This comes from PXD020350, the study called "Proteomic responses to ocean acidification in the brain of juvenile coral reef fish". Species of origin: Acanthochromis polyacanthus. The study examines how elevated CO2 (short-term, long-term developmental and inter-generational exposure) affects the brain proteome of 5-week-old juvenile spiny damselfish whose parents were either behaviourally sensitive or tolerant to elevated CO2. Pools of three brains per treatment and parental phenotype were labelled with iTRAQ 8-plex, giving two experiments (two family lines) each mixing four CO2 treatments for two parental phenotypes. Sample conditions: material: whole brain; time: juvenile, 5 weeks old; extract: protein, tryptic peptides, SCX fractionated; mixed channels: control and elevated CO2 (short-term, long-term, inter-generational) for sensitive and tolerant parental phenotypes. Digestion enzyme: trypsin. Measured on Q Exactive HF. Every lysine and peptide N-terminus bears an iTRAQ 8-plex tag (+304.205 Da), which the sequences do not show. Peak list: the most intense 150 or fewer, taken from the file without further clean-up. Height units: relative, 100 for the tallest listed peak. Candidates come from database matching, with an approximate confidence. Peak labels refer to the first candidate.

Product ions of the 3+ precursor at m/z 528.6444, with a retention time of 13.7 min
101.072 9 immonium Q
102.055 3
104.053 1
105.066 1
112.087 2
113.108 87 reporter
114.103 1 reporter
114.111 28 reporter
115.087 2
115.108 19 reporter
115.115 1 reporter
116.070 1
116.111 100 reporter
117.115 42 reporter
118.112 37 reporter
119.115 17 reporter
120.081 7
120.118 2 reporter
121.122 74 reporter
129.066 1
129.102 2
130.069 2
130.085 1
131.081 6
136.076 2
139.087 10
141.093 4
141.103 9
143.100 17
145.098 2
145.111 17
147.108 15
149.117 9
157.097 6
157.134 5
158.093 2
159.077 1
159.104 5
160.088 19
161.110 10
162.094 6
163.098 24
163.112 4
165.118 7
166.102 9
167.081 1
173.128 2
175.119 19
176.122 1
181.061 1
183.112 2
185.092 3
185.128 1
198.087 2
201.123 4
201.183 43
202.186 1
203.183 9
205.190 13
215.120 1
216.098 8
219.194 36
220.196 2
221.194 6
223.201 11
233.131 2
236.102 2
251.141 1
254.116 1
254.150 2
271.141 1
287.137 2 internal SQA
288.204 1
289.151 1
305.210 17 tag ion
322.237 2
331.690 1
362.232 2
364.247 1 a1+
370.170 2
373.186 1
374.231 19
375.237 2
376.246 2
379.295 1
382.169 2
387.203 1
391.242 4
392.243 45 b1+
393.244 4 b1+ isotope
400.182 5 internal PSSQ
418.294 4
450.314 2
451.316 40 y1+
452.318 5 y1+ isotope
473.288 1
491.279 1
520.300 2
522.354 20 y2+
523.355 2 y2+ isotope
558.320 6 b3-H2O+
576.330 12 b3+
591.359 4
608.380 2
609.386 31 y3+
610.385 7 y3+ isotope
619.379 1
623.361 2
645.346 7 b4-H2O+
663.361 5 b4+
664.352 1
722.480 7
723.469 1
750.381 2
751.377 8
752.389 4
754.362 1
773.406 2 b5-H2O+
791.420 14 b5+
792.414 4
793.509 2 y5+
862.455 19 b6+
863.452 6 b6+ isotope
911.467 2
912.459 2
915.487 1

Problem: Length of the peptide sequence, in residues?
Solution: 10 residues long.

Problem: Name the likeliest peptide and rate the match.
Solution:
- SPSSQALSAK: 0.99

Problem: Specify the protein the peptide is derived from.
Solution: Microtubule-associated protein (A0A3Q1GZZ7), residues 134 to 143; it is shared, with other genes numbering 5.

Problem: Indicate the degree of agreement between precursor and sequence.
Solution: Theoretical m/z 528.6453; mass error -1.7 ppm.